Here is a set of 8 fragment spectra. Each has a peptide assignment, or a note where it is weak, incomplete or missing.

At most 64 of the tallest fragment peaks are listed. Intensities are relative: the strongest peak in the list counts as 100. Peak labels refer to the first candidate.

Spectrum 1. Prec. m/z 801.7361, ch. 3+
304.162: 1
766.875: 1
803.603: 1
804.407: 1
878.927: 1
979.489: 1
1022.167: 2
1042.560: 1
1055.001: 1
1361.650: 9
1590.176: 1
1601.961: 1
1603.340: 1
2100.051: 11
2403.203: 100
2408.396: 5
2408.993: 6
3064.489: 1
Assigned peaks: -
Best candidate: no reliable match
Observed mass: 2402.186 Da

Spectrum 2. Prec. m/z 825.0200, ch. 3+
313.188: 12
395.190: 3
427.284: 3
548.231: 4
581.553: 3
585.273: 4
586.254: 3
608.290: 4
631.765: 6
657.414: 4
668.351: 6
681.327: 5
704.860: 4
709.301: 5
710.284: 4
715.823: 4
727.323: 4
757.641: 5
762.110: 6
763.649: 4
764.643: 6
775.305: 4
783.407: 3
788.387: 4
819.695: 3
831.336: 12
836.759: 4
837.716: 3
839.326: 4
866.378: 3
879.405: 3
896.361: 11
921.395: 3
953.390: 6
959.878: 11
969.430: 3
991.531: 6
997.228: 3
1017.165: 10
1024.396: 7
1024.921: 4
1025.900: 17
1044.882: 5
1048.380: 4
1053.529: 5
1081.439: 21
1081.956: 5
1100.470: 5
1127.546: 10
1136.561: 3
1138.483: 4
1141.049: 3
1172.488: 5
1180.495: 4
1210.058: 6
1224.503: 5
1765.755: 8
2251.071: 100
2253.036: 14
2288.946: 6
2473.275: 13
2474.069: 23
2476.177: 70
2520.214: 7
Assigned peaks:
313.188 → b3+
763.649 → y19+++
839.326 → y7+
953.390 → y8+
959.878 → y16++
1024.396 → y17++
1138.483 → y10+
1180.495 → y20++
1765.755 → b15+
2288.946 → y19+
Best candidate: IAQLEEELEEEQGNMEAMSDR with a sodium ion in place of a proton (+21.982 Da); the site is not settled
Confidence in the match: weak, 40%
Next best: none
Observed mass: 2472.038 Da

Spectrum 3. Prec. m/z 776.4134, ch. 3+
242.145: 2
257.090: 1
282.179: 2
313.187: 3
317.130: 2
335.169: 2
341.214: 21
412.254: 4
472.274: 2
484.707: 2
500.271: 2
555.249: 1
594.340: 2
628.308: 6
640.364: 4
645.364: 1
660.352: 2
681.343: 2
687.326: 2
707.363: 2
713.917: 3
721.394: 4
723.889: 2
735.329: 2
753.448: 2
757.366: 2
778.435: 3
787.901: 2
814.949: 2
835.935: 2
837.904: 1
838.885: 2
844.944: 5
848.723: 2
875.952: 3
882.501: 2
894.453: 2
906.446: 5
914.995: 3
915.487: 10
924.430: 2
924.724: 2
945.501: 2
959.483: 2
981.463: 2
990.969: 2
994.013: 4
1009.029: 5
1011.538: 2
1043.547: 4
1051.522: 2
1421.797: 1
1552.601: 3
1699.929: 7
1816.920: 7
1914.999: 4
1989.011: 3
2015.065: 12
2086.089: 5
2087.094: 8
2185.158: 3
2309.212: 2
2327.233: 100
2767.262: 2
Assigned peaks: -
Best candidate: unassigned
Observed mass: 2326.218 Da

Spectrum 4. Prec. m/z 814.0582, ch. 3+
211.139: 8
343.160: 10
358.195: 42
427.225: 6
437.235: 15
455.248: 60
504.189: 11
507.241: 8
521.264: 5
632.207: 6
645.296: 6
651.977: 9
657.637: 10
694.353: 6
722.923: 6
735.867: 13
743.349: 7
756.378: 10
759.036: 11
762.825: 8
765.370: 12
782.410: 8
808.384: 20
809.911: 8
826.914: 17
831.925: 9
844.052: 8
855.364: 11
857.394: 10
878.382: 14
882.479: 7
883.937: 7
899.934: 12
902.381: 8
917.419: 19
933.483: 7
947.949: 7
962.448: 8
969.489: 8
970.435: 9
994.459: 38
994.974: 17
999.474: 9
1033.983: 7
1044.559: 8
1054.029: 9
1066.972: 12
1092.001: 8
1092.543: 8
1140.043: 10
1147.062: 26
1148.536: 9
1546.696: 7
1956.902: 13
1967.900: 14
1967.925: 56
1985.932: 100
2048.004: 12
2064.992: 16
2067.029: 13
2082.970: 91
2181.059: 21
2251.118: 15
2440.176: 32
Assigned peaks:
358.195 → y3+
437.235 → y4-H2O+
455.248 → y4+
507.241 → b10++
735.867 → b14++
808.384 → precursor-NH3+++
826.914 → y15++
855.364 → y8-H2O+
969.489 → y18++
970.435 → y9+
1147.062 → b22++
1967.900 → b19-H2O+
1985.932 → b19+
2048.004 → y19-H2O+
2082.970 → b20+
2181.059 → y20+
Best candidate: GMADQDGLKPTIDKPSEDSPPLE
Confidence in the match: strong, 90%
Next best: none
Mods: none | Chemical formula: C103H166N26O40S | Monoisotopic mass: 2439.1475 Da | Intensity explained: 46% | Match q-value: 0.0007 | Observed mass: 2439.153 Da | Specificity: one end was not made by the enzyme | Order not fixed by the main ion series: G1-A3, D4-Q5, D6-L8, K9-P10, T11-K14, P15-S19, P21-L22

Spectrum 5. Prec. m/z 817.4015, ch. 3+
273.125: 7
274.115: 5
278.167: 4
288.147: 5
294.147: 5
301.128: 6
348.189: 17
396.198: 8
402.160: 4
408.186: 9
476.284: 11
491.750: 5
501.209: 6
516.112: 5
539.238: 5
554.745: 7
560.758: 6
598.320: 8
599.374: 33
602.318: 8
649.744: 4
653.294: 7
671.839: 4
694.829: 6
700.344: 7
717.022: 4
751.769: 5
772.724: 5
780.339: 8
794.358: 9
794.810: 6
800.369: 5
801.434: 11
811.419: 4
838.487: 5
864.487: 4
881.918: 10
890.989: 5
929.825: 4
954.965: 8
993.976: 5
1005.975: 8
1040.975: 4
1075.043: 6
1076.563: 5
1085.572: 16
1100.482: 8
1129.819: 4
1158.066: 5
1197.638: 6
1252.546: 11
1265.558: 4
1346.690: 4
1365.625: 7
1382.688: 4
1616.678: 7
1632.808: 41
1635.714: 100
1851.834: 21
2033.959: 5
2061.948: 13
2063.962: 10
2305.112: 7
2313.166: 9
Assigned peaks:
301.128 → b2+
396.198 → b3-H2O+
402.160 → int(ETGN)
408.186 → b7++
560.758 → b9-H2O++
599.374 → y5+
801.434 → y7+
1085.572 → y9+
1252.546 → b10+
1365.625 → b11+
1851.834 → b15+
2033.959 → a17+
2061.948 → b17+
Best candidate: HYLETGNHWNIFHSDPLIEK
Confidence in the match: strong, 85%
Next best: none
Mods: none | Chemical formula: C113H160N30O32 | Monoisotopic mass: 2449.1815 Da | Intensity explained: 25% | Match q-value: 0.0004 | Observed mass: 2449.183 Da | Specificity: one end was not made by the enzyme | Order not fixed by the main ion series: H1-Y2, L3-N7, H8-N10, F12-H13, S14-D15, P16-L17, I18-K20

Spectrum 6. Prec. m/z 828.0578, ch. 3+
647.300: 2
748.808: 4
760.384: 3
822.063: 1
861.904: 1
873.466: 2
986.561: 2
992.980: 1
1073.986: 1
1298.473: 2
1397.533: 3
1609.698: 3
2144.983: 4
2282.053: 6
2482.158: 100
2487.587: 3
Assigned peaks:
647.300 → y5+
748.808 → b12++
760.384 → y6+
822.063 → precursor-H2O+++
861.904 → b14++
873.466 → y7+
986.561 → y8+
992.980 → y16++
1298.473 → b10+
1397.533 → b11+
1609.698 → b13+
2144.983 → y17+
2282.053 → y18+
2482.158 → precursor+
Best candidate: SIHC(cam)EVC(cam)DHC(cam)VVLLLDDLER
Confidence in the match: strong, 90%
Next best: none
Mods: carbamidomethylation on C4, carbamidomethylation on C7 and carbamidomethylation on C10 | Chemical formula: C103H168N30O35S3 | Monoisotopic mass: 2481.1451 Da | Intensity explained: 97% | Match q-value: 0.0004 | Observed mass: 2481.152 Da | Specificity: one end was not made by the enzyme | Order not fixed by the main ion series: S1-I2, E5-C10, D16-R20

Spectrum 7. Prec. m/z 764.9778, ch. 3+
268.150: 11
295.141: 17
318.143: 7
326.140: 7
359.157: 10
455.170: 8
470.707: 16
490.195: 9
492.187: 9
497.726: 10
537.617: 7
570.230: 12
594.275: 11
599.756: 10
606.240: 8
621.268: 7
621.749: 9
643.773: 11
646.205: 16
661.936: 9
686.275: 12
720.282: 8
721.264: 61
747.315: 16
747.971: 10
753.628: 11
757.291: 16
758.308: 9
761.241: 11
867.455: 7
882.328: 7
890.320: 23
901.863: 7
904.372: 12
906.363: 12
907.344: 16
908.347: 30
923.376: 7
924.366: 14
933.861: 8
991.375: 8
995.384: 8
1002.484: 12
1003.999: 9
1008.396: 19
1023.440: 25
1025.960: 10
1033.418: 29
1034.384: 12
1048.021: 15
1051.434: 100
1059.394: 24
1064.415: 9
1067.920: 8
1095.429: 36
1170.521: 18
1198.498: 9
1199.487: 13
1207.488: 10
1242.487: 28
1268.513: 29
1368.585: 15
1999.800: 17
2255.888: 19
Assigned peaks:
295.141 → b2+
359.157 → y3-NH3+
490.195 → int(STWD)
599.756 → b10++
606.240 → y5+
621.749 → y10++
721.264 → y6+
890.320 → y7-NH3+
901.863 → b15++
907.344 → y7+
923.376 → b8+
991.375 → y8-NH3+
1008.396 → y8+
1023.440 → a9+
1033.418 → b9-H2O+
1051.434 → b9+
1064.415 → y18-H2O++
1095.429 → y9+
1198.498 → b10+
1242.487 → y10+
1268.513 → b11-NH3+
1368.585 → b12-H2O+
Best candidate: FFTSHN(deam)GMQFSTWDN(deam)DNDK
Confidence in the match: weak, 60%
Next best: FFTSHN(deam)GMQFSTWDNDN(deam)DK (very weak, 35%)
Too few site-determining ions to place the modification firmly.
Observed mass: 2291.912 Da

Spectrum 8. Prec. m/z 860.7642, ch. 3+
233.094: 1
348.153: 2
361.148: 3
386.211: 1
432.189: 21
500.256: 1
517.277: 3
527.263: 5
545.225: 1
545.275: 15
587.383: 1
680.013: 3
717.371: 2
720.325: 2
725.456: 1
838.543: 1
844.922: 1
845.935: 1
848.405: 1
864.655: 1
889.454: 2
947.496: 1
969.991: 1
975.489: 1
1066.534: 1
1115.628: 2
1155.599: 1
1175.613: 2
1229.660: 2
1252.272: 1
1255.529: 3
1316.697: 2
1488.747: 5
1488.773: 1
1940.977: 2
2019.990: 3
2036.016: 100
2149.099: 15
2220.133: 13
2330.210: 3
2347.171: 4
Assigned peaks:
233.094 → b2+
348.153 → int(PYS)
361.148 → b3+
432.189 → b4+
517.277 → a5+
527.263 → b5-H2O+
545.275 → b5+
587.383 → y5+
844.922 → y15++
969.991 → y17++
1066.534 → y19-NH3++
1115.628 → y9+
1229.660 → y10+
1316.697 → y11+
1488.747 → y13+
2036.016 → y18+
2149.099 → y19+
2220.133 → y20+
2330.210 → y21-H2O+
Best candidate: TMQALPYSTVGN(deam)SNN(deam)YLHLSVLR
Confidence in the match: strong, 85%
Next best: TMQALPYSTVGN(deam)SN(deam)NYLHLSVLR (very weak, 10%)
Too few site-determining ions to place the modification firmly.
Mods: deamidation on N12 and deamidation on N15 | Chemical formula: C113H178N30O37S | Monoisotopic mass: 2579.2690 Da | Intensity explained: 84% | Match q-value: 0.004 | Observed mass: 2579.271 Da | Order not fixed by the main ion series: T1-M2, Y7-S8, T9-V10, G11-N12, N15-H18, L19-R23

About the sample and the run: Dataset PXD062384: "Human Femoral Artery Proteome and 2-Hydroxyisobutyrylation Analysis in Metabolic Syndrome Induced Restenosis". Taxonomy: Homo sapiens. The protein sample was treated with trypsin for digestion. Data were collected on timsTOF Pro. Note that fragments of known charge are reported as if singly charged.